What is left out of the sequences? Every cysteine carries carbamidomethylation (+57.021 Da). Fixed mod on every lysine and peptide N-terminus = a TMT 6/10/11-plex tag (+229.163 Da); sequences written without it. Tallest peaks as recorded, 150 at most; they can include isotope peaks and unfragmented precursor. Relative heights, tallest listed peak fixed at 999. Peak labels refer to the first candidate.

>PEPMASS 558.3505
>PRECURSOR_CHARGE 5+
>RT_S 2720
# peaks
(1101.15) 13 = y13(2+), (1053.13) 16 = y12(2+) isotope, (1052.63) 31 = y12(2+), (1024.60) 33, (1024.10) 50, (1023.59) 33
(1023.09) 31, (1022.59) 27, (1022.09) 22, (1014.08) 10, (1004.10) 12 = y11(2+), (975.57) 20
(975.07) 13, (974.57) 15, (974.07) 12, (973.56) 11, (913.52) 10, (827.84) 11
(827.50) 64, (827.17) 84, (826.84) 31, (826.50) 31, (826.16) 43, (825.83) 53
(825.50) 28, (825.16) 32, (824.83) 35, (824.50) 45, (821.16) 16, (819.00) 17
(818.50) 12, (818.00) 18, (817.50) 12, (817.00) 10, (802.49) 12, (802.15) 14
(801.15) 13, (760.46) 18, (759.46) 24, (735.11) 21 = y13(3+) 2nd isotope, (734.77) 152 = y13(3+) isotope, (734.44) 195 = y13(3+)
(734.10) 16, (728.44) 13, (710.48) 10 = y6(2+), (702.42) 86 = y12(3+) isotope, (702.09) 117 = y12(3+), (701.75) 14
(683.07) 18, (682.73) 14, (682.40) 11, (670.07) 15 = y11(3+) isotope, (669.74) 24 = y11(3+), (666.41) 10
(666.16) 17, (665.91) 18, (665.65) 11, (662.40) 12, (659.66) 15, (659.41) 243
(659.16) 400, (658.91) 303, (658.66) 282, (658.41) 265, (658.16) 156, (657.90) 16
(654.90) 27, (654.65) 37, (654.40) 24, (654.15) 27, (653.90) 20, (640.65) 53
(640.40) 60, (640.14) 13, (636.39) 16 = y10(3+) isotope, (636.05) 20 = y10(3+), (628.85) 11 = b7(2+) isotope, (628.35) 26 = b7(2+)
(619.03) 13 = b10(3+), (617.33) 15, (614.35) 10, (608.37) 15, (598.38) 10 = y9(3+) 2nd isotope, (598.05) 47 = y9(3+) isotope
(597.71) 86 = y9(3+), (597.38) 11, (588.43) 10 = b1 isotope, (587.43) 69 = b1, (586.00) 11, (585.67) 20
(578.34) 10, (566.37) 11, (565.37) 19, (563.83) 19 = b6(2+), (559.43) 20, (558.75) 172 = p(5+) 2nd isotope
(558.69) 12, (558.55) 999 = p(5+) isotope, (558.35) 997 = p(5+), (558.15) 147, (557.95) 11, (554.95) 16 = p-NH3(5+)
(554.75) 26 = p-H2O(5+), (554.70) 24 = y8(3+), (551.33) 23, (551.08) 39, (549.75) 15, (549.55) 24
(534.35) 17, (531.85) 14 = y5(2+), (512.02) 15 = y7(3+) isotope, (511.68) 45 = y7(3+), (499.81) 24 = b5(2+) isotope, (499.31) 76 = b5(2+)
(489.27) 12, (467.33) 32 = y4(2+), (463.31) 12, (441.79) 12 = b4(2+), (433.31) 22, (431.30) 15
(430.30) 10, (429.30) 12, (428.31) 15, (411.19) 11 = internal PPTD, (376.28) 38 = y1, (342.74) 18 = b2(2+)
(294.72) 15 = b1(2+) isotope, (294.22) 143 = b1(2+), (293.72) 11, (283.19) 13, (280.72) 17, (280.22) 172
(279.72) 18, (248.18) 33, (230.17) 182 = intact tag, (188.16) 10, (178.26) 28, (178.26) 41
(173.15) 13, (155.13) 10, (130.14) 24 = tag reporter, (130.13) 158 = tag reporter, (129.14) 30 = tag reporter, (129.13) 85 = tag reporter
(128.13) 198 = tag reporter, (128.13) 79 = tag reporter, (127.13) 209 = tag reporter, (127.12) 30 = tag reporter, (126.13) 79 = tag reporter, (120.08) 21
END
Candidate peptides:
#1 KPPTDEELKETVKK: 99%
Elemental formula: C112[13C]20H224N23[15N]5O35 | Theoretical neutral mass: 2786.7132 Da | Precursor mass error: +1.1 ppm | Explained intensity: 55%
Looks chimeric with: VVHFAEPGAGTK, 3+, precursor 557.66. Ions: b2 428.31, y3 534.35, b3 565.37, y5 662.40, y6 759.46

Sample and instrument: Taxon: Cricetulus griseus. Experimental condition: tmt channels: CHO-K1-IgG cells, CHL-YN-IgG cells, lung tissue (triplicates); fraction: 12. Enzyme: trypsin. The instrument in this experiment was Orbitrap Fusion Lumos; ions were fragmented by HCD.